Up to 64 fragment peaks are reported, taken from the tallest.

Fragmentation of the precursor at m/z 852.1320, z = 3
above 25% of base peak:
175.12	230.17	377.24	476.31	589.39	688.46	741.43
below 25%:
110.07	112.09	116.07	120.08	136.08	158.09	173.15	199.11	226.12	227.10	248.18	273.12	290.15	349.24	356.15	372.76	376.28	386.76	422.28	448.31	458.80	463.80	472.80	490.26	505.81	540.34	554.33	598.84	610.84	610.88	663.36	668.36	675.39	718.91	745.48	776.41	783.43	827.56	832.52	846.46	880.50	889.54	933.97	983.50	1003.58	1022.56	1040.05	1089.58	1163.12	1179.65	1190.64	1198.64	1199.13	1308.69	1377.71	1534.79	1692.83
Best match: [+229.1629]-FVLVGSGNPEEGELRPQLLDR - secure
PTMs: a TMT 6/10/11-plex tag on the N-terminus | Theoretical neutral mass: 2553.3754 Da | Precursor mass error: -0.5 ppm | Explained intensity: 71% | Bond coverage: 14 of 20 | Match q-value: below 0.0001 | Source protein: Mg-protoporphyrin IX chelatase (Synpcc7942_0583, Q31QQ4) | Order not shown by the fragments: P9-E10, G12-E13, L14-R15, P16-L19
Annotated peaks: 175.12: y1+, 290.15: y2+, 741.43: y6+, 505.81: y8++, 598.84: y10++, 663.36: y11++, 776.41: y13++, 933.97: y17++, 983.50: y18++, 1040.05: y19++, 1089.58: y20++, 377.24: b1+, 476.31: b2+, 589.39: b3+, 688.46: b4+, 745.48: b5+, 832.52: b6+, 889.54: b7+, 1003.58: b8+, 1190.64: b20++, 158.09: y1-NH3+, 273.12: y2-NH3+, 880.50: y7-NH3+, 1179.65: y10-NH3+, 1308.69: y11-NH3+, 1534.79: y13-NH3+, 349.24: a1+, 448.31: a2+, 846.46: precursor-NH3+++, 199.11: internal PE-CO, 226.12: internal PQ, 227.10: internal PE, 356.15: internal PEE, 112.09: imm(R-NH3), 120.08: imm(F), 230.17: intact tag

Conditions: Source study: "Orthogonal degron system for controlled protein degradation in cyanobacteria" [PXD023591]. Species of origin: Synechococcus elongatus PCC 7942 = FACHB-805. Sample conditions: strain: PCC 7942; method: TMT labelling, nanoLC-MS/MS Q Exactive HF-X, HCD DDA; mixed conditions: uninduced, 2 h induced, 4 h induced degron system (3 replicates each). The proteins underwent trypsin digestion.